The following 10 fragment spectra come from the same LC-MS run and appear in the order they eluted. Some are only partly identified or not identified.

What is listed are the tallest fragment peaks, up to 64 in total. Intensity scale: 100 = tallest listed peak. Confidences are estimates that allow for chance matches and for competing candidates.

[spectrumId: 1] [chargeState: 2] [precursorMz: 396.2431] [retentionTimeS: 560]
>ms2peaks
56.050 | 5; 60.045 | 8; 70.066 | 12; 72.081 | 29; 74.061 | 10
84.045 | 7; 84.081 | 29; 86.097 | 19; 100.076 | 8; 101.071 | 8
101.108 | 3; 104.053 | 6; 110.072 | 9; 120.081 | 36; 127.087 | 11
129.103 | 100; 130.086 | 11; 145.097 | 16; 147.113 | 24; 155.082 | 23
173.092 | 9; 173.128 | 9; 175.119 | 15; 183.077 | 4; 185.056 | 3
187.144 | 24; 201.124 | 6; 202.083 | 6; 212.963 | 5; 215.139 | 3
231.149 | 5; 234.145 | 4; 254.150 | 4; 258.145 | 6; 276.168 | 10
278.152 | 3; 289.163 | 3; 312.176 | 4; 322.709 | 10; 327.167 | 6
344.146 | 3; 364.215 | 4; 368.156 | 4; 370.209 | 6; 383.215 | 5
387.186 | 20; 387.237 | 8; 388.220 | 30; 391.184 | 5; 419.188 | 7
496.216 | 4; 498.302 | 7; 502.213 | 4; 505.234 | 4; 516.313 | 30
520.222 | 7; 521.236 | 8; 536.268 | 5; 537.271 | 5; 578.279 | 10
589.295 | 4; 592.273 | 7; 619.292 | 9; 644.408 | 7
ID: FKKPGSK, probability 85%
Formula: C37H62N10O9 | Precursor mass error: +1.9 ppm | Matched intensity: 47% | Cleavages seen: 5 of 6 | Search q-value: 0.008 | Observed mass: 790.472 Da | Order not fixed by the main ion series: P4-G5
Labelled peaks: 147.113 y1 +K; 234.145 y2 +S; 388.220 y4 +PG; 516.313 y5 +K; 644.408 y6 +K; 322.709 y6++; 276.168 b2 +FK; 129.103 y1-H2O; 130.086 y1-NH3; 370.209 y4-H2O; 498.302 y5-H2O; 387.237 prec-H2O++; 60.045 immonium S; 70.066 immonium P; 84.081 immonium K-NH3; 101.108 immonium K; 120.081 immonium F

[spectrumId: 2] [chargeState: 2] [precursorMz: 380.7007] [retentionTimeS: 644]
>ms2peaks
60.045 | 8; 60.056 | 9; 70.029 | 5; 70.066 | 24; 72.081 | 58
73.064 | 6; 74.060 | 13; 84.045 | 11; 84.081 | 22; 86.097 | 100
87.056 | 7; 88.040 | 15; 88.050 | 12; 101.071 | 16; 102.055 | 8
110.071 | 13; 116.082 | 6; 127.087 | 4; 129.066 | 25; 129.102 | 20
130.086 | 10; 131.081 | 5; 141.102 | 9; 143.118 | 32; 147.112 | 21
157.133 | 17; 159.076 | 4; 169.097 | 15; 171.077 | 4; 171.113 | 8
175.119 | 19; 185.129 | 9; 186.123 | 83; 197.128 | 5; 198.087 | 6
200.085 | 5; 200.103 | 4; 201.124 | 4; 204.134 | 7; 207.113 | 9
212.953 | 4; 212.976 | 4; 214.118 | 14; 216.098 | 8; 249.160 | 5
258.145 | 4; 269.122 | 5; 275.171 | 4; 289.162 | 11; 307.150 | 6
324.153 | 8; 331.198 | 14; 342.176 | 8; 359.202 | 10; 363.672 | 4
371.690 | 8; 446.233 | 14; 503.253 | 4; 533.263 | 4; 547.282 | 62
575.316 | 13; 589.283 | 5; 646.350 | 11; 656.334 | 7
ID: NVTSPSR, probability 85%
Formula: C30H53N11O12 | Precursor mass error: -0.9 ppm | Matched intensity: 37% | Cleavages seen: 5 of 6 | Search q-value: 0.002 | From protein: Dynamin-like GTPase OPA1, mitochondrial (OPA1, A0A3Q1LJL3) | Observed mass: 759.387 Da | Order not fixed by the main ion series: P5-S6
Labelled peaks: 175.119 y1 +R; 359.202 y3 +PS; 446.233 y4 +S; 547.282 y5 +T; 646.350 y6 +V; 214.118 b2 +NV; 342.176 y3-NH3; 87.056 a1; 186.123 a2; 60.045 immonium S; 70.066 immonium P; 72.081 immonium V; 74.060 immonium T

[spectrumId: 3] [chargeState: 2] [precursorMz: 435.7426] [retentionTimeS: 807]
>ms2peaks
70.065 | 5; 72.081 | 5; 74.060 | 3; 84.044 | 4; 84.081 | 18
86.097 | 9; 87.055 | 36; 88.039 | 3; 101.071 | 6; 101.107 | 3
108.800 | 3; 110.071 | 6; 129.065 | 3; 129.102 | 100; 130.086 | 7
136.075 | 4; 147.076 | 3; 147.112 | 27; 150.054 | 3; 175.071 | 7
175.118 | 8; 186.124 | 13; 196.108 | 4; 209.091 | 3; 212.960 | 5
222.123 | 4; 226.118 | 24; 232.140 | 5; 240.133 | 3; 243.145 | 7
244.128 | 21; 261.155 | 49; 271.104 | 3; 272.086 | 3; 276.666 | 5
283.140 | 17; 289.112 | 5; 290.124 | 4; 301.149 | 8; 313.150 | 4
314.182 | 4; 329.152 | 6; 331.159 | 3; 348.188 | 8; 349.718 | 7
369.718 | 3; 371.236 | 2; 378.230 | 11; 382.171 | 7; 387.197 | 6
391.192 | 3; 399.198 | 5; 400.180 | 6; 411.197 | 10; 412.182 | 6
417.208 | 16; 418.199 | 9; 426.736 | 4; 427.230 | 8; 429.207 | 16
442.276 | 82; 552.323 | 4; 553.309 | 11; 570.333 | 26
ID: DGKQPLGR, probability 95%
Formula: C36H63N13O12 | Precursor mass error: -1.5 ppm | Matched intensity: 38% | Cleavages seen: 6 of 7 | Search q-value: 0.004 | Observed mass: 869.471 Da | Order not fixed by the main ion series: P5-L6
Labelled peaks: 175.118 y1 +R; 232.140 y2 +G; 442.276 y4 +PL; 570.333 y5 +Q; 349.718 y6++ +K; 378.230 y7++ +G; 301.149 b3 +DGK; 429.207 b4 +Q; 553.309 y5-NH3; 369.718 y7-NH3++; 283.140 b3-H2O; 411.197 b4-H2O; 412.182 b4-NH3; 88.039 a1; 426.736 prec-H2O++; 427.230 prec-NH3++; 314.182 internal GKQ; 70.065 immonium P; 84.044 immonium Q-NH3; 84.081 immonium K-NH3; 86.097 immonium L/I; 101.071 immonium Q; 101.107 immonium K

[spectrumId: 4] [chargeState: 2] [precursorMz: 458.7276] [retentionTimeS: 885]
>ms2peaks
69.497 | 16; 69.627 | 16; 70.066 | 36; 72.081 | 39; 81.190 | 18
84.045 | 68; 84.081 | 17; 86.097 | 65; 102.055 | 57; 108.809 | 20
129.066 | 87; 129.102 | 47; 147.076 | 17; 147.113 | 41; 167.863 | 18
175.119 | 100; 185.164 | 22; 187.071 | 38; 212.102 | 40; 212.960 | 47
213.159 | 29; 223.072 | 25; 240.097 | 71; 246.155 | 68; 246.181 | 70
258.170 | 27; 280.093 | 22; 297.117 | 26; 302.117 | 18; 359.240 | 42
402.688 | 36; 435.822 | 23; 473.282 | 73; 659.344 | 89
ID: none found
Observed mass: 915.441 Da

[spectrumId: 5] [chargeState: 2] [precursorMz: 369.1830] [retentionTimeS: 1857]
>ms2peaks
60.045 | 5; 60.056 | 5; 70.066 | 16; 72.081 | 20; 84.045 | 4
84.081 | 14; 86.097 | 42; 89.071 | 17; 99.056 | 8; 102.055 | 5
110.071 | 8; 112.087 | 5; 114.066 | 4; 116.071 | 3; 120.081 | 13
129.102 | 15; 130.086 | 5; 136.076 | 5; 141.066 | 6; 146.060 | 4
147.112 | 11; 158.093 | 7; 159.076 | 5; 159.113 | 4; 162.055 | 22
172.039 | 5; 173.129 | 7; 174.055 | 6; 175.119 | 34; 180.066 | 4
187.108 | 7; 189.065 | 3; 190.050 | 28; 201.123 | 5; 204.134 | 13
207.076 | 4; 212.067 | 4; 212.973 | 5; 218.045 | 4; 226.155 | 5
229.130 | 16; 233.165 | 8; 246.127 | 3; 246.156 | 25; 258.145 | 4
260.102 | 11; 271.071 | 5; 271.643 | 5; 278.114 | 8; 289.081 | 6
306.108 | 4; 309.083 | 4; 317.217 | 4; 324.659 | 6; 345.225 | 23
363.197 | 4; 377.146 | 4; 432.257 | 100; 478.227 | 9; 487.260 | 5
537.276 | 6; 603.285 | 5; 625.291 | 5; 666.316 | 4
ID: SMSSVAR, probability 45%
Observed mass: 736.351 Da
Labelled peaks: 175.119 y1 +R; 246.156 y2 +A; 345.225 y3 +V; 432.257 y4 +S; 306.108 b3 +SMS; 158.093 y1-NH3; 229.130 y2-NH3; 60.045 a1; 278.114 a3; 258.145 internal SVA; 72.081 immonium V; 112.087 immonium R-NH3

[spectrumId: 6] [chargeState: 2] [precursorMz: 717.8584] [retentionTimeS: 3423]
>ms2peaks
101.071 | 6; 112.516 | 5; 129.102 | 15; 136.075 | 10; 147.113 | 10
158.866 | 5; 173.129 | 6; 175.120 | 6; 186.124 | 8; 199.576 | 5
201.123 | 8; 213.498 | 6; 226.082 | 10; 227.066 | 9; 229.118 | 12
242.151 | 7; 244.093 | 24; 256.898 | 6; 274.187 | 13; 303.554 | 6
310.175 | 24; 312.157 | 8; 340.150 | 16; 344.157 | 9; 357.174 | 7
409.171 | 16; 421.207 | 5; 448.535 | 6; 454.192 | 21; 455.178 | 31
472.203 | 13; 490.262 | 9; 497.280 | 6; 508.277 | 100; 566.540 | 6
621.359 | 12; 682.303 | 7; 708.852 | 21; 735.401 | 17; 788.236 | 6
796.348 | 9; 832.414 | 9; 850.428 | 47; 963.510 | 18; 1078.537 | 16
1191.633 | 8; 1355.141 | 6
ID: not identified
Observed mass: 1433.702 Da

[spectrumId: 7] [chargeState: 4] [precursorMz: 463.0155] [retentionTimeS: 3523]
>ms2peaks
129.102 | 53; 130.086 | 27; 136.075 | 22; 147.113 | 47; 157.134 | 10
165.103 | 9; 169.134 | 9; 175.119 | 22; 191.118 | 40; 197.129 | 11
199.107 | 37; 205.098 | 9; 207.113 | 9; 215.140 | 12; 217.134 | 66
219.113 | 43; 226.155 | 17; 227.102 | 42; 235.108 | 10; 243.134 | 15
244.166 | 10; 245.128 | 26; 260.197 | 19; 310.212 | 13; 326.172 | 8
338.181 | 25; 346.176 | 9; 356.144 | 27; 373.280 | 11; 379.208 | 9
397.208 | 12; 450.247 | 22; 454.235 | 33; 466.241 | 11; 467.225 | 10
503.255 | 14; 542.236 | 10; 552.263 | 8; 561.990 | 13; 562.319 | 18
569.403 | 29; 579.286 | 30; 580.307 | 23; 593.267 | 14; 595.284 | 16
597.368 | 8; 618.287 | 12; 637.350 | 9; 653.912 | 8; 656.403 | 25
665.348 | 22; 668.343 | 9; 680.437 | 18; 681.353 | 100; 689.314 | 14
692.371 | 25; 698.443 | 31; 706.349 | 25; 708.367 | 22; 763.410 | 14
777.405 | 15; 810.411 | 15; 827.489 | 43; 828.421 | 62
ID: no reliable match
Observed mass: 1848.033 Da

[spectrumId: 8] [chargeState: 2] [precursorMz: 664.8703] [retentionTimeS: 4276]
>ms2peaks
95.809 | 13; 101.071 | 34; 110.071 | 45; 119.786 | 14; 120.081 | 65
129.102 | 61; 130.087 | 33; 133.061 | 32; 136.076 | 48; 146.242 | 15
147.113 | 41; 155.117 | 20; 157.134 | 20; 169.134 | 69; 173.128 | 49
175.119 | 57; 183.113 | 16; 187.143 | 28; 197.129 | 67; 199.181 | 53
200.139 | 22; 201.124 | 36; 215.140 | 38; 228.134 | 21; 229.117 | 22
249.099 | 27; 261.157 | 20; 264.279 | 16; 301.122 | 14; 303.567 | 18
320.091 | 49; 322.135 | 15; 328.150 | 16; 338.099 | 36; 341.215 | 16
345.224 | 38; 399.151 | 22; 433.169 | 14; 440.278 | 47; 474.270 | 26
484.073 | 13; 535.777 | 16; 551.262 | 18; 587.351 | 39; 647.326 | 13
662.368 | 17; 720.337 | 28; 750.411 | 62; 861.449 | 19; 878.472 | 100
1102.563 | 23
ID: unknown
Observed mass: 1327.726 Da

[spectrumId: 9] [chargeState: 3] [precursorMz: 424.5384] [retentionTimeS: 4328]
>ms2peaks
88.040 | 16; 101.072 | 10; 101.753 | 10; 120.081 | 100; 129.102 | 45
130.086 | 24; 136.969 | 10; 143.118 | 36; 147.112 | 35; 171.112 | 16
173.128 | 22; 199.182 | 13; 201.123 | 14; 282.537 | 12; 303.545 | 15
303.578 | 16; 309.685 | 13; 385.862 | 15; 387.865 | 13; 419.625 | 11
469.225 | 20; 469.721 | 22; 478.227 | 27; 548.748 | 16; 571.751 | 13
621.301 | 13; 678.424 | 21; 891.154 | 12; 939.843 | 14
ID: no peptide assigned
Observed mass: 1270.593 Da

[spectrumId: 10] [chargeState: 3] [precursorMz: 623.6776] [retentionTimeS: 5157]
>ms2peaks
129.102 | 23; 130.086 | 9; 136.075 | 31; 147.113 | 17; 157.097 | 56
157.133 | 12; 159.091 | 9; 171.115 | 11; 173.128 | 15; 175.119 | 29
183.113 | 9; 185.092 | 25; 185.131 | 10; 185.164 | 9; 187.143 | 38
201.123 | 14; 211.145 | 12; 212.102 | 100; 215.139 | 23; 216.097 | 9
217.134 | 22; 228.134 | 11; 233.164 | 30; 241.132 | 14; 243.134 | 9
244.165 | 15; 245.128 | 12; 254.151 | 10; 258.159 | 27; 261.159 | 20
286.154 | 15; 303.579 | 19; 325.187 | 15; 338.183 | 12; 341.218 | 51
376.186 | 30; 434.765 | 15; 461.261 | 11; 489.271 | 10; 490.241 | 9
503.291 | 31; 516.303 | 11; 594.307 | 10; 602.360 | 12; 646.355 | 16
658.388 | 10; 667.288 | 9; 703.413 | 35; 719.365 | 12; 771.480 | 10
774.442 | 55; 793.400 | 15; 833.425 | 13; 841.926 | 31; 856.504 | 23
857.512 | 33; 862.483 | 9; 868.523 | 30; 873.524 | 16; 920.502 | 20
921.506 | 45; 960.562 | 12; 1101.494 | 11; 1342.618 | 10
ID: not identified
Observed mass: 1868.011 Da

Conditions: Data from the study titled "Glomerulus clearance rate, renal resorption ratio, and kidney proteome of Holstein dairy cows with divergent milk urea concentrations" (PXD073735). Origin (species): Bos taurus. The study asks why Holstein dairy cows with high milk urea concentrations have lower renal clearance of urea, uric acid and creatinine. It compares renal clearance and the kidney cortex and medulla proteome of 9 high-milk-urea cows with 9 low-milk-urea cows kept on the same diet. Conditions of this sample: strain: German Holstein; material: kidney cortex and medulla; medium: total mixed ration, 15% crude protein. Proteolysis was carried out with trypsin. The spectra were recorded on Q Exactive HF.